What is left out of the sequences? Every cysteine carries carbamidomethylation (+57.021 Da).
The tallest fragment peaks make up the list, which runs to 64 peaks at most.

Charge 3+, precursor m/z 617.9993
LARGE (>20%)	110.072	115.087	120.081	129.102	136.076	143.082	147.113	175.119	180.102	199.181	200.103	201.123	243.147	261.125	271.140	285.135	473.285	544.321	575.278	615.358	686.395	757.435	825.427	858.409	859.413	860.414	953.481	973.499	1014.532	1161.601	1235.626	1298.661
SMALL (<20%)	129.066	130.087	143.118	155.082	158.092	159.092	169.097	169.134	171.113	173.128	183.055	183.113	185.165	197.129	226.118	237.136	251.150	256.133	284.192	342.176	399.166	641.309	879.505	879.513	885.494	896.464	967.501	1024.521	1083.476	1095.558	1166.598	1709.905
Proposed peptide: AAGAALVHFEQAAAAGAAVR (confidence 0.99)
Calculated mass: 1850.9751 Da; Matched intensity: 55%; Bond coverage: 14 of 19; Precursor neutral mass: 1850.976 Da; Order not shown by the fragments: L6-V7, G16-V19
Peak identities: 175.119 -> y(1) +R; 473.285 -> y(5); 544.321 -> y(6) +A; 615.358 -> y(7) +A; 686.395 -> y(8) +A; 757.435 -> y(9) +A; 885.494 -> y(10) +Q; 1014.532 -> y(11) +E; 1161.601 -> y(12) +F; 1298.661 -> y(13) +H; 1709.905 -> y(18); 143.082 -> b(2) +AA; 200.103 -> b(3) +G; 271.140 -> b(4) +A; 342.176 -> b(5) +A; 967.501 -> b(10); 1095.558 -> b(11) +Q; 1166.598 -> b(12) +A; 158.092 -> y(1)-NH3; 115.087 -> a(2); 243.147 -> a(4); 129.066 -> AG internal; 143.118 -> AV-CO internal; 171.113 -> AV internal; 237.136 -> VH internal; 285.135 -> HF internal; 110.072 -> imm(H); 120.081 -> imm(F)

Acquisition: Species in the dataset: Spodoptera frugiperda and Trichoplusia ni. Enzyme used for proteolysis: trypsin. These are deconvoluted peaks, so an ion of higher charge, the precursor included, can appear at its 1+ m/z.